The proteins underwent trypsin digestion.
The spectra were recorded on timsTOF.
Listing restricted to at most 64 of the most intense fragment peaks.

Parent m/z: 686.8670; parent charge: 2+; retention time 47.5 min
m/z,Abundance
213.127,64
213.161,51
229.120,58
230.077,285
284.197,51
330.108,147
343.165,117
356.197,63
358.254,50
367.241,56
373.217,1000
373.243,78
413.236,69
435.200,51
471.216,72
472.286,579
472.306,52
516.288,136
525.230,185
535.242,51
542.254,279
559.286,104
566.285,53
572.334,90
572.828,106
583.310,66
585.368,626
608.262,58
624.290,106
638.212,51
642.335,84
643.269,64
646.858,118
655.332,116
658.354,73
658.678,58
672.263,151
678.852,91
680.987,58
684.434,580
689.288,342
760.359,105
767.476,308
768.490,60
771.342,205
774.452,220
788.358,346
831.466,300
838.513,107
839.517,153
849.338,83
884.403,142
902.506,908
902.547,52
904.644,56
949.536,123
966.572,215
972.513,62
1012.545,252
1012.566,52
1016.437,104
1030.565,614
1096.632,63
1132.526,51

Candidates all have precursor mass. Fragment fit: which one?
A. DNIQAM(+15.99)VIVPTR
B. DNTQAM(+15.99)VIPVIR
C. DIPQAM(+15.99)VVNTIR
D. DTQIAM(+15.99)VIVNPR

Option: A; peptide: DNIQAM(+15.99)VIVPTR.

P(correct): 99%
Interpreted peaks: 373.22 y3; 902.51 y8; 585.37 y5; 1030.57 y9; 684.43 y6; 472.29 y4; 788.36 b7; 689.29 b6; 767.48 y7-CH4SO; 831.47 y7; 230.08 b2; 542.25 b5; 966.57 y9-CH4SO; 525.23 b5-NH3; 672.26 b6-NH3; 884.40 b8-NH3; 838.51 y8-CH4SO; 760.36 a7; 572.33 y10++; 471.22 b4; 1012.57 y9-H2O